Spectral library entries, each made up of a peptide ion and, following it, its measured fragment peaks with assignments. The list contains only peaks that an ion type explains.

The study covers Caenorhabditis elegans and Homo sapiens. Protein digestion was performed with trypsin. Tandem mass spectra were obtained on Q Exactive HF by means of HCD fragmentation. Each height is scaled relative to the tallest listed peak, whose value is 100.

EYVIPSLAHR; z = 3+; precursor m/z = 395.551
84.044; 6 "immonium E-H2O" | 86.096; 100 "immonium L/I" | 102.055; 6 "a1+" | 110.071; 24 "immonium H" | 136.076; 22 "immonium Y"
157.097; 10 "internal PS-CO" | 158.092; 20 "y1-NH3+" | 175.119; 26 "y1+" | 183.149; 17 "internal IP-CO" | 185.092; 18 "internal PS"
185.128; 4 "internal LA" | 185.164; 19 "internal VI-CO" | 211.144; 10 "internal IP" | 213.159; 4 "internal VI" | 265.118; 12 "a2+"
312.175; 5 "y2+" | 340.696; 6 "y6++" | 374.169; 4 "b3-H2O+" | 383.212; 12 "y3+" | 496.299; 10 "y4+"
583.330; 33 "y5+" | 680.379; 19 "y6+"
Posterior probability: 0.99

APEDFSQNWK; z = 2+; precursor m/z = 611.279
101.071; 20 "immonium Q" | 102.055; 19 "immonium E" | 120.081; 58 "immonium F" | 129.102; 65 "y1-H2O+" | 130.086; 48 "y1-NH3+"
141.102; 100 "a2+" | 147.112; 67 "y1+" | 159.091; 35 "immonium W" | 169.097; 59 "b2+" | 298.140; 9 "b3+"
333.192; 18 "y2+" | 342.129; 45 "internal PED" | 413.165; 17 "b4+" | 447.235; 27 "y3+" | 575.760; 17 "y9++"
662.325; 33 "y5+" | 809.392; 28 "y6+" | 924.414; 39 "y7+" | 1035.448; 13 "y8-H2O+" | 1053.467; 29 "y8+"
Posterior probability: 0.99